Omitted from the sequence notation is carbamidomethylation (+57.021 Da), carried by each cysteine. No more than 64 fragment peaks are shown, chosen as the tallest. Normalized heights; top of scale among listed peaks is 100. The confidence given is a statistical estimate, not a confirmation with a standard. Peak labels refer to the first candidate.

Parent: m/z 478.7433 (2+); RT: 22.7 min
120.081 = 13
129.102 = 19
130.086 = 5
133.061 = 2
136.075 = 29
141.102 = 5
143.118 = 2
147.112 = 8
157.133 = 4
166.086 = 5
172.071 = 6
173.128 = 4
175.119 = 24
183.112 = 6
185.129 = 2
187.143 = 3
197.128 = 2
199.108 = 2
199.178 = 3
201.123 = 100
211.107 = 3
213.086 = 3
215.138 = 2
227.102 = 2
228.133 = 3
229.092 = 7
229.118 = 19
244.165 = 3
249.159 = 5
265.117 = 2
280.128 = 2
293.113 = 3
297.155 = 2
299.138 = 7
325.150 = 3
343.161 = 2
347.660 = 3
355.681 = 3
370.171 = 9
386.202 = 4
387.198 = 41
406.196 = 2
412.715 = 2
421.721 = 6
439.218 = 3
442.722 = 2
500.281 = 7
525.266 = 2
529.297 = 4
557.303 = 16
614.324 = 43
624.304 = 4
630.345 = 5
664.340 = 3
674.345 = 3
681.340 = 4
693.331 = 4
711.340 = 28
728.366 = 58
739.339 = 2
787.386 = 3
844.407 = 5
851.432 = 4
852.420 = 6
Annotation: [(175.119, "y1 +R"), (387.198, "y3 +PD"), (500.281, "y4 +L"), (557.303, "y5 +G"), (614.324, "y6 +G"), (728.366, "y7 +N"), (229.118, "b2 +DL"), (343.161, "b3 +N"), (370.171, "y3-NH3"), (711.340, "y7-NH3"), (355.681, "y7-H2O++"), (412.715, "y8-NH3++"), (211.107, "b2-H2O"), (325.150, "b3-H2O"), (201.123, "a2"), (172.071, "internal-NG"), (213.086, "internal-PD"), (228.133, "internal-LN"), (229.092, "internal-NGG")]
Putative IDs:
  DLNGGLPDR | secure
Elemental formula: C39H65N13O15; Error: -0.3 ppm; Intensity explained: 64%; Neutral mass: 955.472 Da; Order not shown by the fragments: D1-L2, P7-D8

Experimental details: Digested with trypsin. Acquired with HCD fragmentation.